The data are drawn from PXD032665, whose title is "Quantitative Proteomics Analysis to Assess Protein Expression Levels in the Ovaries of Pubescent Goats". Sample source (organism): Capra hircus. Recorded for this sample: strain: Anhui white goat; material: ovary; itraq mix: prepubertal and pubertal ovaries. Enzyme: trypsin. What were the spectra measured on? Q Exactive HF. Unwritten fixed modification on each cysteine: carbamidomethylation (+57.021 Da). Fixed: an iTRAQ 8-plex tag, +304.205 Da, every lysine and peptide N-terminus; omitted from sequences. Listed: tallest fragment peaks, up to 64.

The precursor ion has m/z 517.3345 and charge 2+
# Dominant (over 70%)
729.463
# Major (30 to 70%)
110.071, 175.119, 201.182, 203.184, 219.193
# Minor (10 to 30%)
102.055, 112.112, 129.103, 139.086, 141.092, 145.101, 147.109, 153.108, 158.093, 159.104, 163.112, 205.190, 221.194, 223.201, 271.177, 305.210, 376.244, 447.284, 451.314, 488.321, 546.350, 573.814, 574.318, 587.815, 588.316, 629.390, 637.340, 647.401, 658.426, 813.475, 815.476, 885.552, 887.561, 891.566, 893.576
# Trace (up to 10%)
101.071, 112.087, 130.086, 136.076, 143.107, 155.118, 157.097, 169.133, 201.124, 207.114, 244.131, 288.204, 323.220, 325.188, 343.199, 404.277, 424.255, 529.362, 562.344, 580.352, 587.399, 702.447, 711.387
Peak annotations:
ion	m/z
y1 +R	175.12
y2 +L	288.20
y5 +SIV	587.40
y6 +A	658.43
b1 +A	376.24
b2 +A	447.28
b4 +SI	647.40
y1-NH3	158.09
y2-NH3	271.18
b4-H2O	629.39
imm(R-NH3)	112.09
Proposed peptide: AASIVLR
Conf.: 0.70
Alternatives: GLATVIR (0.25)
Measured neutral mass: 1032.654 Da